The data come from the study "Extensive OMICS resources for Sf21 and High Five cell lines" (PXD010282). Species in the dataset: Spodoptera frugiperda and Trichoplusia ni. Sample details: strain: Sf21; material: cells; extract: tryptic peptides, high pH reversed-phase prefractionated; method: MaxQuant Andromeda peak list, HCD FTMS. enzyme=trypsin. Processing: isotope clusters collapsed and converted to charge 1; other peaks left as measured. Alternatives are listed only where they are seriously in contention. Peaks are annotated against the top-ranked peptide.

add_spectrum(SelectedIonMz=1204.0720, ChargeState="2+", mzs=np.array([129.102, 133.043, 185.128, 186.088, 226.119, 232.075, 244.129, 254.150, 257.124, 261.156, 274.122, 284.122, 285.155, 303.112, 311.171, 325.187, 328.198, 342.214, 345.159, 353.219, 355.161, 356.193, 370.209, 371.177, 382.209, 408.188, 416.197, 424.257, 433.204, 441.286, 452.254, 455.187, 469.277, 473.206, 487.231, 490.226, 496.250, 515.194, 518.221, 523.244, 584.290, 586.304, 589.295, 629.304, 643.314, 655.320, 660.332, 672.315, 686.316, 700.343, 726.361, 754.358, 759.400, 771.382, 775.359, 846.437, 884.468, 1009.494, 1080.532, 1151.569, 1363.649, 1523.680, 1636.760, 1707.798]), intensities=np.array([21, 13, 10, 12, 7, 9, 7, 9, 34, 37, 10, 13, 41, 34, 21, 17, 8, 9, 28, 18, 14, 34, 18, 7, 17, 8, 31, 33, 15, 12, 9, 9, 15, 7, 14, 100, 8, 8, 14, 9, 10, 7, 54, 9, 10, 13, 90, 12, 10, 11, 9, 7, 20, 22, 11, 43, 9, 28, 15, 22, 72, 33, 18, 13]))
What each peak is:
* 129.102 = a(2)
* 133.043 = immonium C(cam)
* 185.128 = int AL
* 186.088 = int GQ
* 232.075 = int C[Carbamidomethyl]A
* 244.129 = y(2)-NH3
* 257.124 = int GQA
* 261.156 = y(2)
* 274.122 = int LC[Carbamidomethyl]
* 284.122 = int PDA
* 285.155 = b(3)
* 303.112 = int C[Carbamidomethyl]AA
* 328.198 = a(4)
* 345.159 = int ALC[Carbamidomethyl]
* 355.161 = int PDAA
* 356.193 = b(4)
* 370.209 = int GQAL
* 371.177 = int LC[Carbamidomethyl]P
* 416.197 = int ALC[Carbamidomethyl]A
* 433.204 = y(4)
* 452.254 = b(5)-NH3
* 469.277 = b(5)
* 490.226 = y(5)
* 518.221 = int PDAAY
* 589.295 = y(6)
* 629.304 = b(6)
* 660.332 = y(7)
* 700.343 = b(7)
* 754.358 = b(8)-NH3
* 759.400 = y(8)
* 771.382 = b(8)
* 846.437 = y(9)
* 884.468 = b(9)
* 1009.494 = y(10)
* 1080.532 = y(11)
* 1151.569 = y(12)
* 1363.649 = y(14)
* 1523.680 = y(15)
* 1636.760 = y(16)
* 1707.798 = y(17)
Peptide candidates:
* VGQALC[Carbamidomethyl]AALC[Carbamidomethyl]PDAAYSVAVGGDNK, probability 99%
Elemental formula: C101H163N29O35S2; Monoisotopic mass: 2406.1308 Da; Explained intensity: 78%; Backbone bonds with an ion: 18 of 23; Measured neutral mass: 2406.129 Da; Residues whose order the peaks leave open: V1-Q3, P11-D12, G21-D22, N23-K24